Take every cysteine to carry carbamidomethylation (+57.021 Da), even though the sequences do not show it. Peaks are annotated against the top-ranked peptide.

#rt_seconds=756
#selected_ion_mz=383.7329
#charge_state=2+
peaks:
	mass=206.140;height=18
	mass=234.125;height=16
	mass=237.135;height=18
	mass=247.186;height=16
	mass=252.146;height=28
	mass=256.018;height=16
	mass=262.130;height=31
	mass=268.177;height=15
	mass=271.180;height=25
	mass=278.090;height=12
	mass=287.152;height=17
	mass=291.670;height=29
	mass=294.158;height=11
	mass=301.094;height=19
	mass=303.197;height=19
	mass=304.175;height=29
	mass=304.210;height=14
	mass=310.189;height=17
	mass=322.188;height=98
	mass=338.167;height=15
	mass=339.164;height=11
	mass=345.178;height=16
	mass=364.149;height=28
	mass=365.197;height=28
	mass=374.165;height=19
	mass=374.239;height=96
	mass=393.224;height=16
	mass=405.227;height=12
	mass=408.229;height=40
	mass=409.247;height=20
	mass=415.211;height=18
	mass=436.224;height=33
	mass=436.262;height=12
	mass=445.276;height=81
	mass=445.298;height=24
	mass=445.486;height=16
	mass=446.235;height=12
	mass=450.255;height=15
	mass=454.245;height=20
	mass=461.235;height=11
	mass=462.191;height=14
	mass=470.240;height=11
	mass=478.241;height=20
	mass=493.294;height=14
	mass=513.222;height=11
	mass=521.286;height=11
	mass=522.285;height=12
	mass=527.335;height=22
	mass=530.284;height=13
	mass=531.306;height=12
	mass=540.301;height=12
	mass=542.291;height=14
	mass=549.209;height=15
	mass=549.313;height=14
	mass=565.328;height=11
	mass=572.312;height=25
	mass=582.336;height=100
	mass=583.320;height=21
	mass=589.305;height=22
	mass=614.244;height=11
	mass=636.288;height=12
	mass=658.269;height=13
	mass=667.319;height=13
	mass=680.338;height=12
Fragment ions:
291.670  y6^2+
304.175  b3-18
322.188  b3
374.239  y4
393.224  b4
445.276  y5
521.286  b6
582.336  y6
Top candidate: ALHAAGVK (almost certain)
Molecular formula: C34H59N11O9; Mass error: +2.0 ppm; Explained intensity: 32%; Cleavages seen: 4 of 7; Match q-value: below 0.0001; Measured neutral mass: 765.451 Da

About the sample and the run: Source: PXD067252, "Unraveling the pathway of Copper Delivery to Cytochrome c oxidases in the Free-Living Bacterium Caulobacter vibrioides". The sample was sourced from Caulobacter vibrioides NA1000. The sample: strain: NA1000; material: whole cells. Enzyme: trypsin. These spectra were measured on timsTOF Pro.